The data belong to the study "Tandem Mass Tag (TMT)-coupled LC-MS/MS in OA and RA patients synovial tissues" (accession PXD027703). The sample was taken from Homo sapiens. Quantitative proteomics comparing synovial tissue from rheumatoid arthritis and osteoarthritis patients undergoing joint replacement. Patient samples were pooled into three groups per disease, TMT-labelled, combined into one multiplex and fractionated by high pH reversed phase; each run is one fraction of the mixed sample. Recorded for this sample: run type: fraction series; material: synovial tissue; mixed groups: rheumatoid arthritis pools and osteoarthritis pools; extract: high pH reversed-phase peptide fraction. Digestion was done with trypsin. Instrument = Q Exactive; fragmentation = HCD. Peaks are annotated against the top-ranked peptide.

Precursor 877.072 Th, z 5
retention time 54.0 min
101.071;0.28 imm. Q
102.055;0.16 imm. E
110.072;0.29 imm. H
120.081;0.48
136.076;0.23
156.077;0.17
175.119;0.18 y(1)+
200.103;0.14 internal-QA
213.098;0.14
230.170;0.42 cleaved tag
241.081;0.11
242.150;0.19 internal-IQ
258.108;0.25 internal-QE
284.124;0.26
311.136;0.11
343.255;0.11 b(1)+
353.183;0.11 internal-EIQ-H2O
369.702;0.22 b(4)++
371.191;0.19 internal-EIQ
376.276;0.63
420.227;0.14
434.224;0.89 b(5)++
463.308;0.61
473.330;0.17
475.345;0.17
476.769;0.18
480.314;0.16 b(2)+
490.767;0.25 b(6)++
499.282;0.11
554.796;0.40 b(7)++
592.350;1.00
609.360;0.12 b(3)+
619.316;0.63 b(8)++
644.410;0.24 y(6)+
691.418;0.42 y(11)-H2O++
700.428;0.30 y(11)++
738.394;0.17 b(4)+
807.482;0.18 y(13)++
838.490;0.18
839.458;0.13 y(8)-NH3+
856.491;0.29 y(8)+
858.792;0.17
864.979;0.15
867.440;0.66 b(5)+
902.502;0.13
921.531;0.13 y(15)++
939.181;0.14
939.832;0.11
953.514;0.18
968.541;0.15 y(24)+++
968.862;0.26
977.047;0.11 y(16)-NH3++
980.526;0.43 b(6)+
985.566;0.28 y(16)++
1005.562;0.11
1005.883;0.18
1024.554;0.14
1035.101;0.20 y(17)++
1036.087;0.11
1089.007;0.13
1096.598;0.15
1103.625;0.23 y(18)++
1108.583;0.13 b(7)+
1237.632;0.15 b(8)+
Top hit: [TMT6plex]-LHEEEIQELQAQIQEQHVQIDVDVSK[TMT6plex]PDLTAALR
Estimated probability: 99%
Modified residues: a TMT 6/10/11-plex tag on the N-terminus and a TMT 6/10/11-plex tag on K26
Formula: C185[13C]8H316N50[15N]2O63
Monoisotopic mass: 4380.3331 Da
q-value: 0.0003
Organism: Homo sapiens
Observed mass: 4380.324 Da
Stretches of unproven order: L9-Q10, A11-Q16, I20-D21, V22-D23, V24-K26, P27-D28, L29-L33